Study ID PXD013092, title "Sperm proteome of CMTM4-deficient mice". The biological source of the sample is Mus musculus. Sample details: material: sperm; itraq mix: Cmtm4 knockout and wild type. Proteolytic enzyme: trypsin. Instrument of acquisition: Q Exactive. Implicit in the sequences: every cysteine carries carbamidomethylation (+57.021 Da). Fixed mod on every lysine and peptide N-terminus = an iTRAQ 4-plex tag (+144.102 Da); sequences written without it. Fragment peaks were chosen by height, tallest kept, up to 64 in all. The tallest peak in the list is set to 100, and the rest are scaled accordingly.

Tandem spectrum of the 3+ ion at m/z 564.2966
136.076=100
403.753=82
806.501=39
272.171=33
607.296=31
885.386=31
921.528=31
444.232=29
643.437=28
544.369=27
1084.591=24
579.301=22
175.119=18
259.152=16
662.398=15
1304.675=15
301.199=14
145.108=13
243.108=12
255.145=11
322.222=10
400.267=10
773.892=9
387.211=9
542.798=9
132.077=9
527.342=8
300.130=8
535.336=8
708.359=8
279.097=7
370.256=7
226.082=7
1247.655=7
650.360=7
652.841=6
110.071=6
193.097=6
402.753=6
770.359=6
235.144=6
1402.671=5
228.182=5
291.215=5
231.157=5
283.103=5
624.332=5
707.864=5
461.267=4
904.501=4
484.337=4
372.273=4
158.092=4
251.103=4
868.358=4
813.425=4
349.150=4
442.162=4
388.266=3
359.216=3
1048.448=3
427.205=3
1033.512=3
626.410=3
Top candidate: NQGYYDYVKPR
How sure: high
Mods: only the fixed ones; Calculated mass: 1689.8718 Da; Precursor mass error: -2.3 ppm; Bonds covered: 10 of 10; Protein: 2-oxoglutarate dehydrogenase complex component E1 (Ogdh, Q60597); Position in protein: 962-972; Observed mass: 1689.868 Da; Residues the ladder does not order: none
Ion assignments: [(136.076, "immonium Y"), (145.108, "tag ion"), (158.092, "y1-NH3"), (175.119, "y1"), (231.157, "a1"), (251.103, "internal YD-CO"), (255.145, "y2-NH3"), (259.152, "b1"), (272.171, "y2"), (279.097, "internal YD"), (322.222, "y4 2+"), (349.150, "internal QGY"), (359.216, "a2"), (370.256, "internal KP"), (372.273, "internal VK"), (387.211, "b2"), (403.753, "y5 2+"), (427.205, "b3-NH3"), (442.162, "internal YYD"), (444.232, "b3"), (461.267, "y6 2+"), (527.342, "y3-NH3"), (535.336, "internal YVK"), (542.798, "y7 2+"), (544.369, "y3"), (579.301, "a4"), (607.296, "b4"), (624.332, "y8 2+"), (626.410, "y4-NH3"), (643.437, "y4"), (650.360, "internal DYVK"), (652.841, "y9 2+"), (707.864, "y10-H2O 2+"), (708.359, "y10-NH3 2+"), (770.359, "b5"), (806.501, "y5"), (868.358, "b6-NH3"), (885.386, "b6"), (904.501, "y6-NH3"), (921.528, "y6"), (1048.448, "b7"), (1084.591, "y7"), (1247.655, "y8"), (1304.675, "y9")]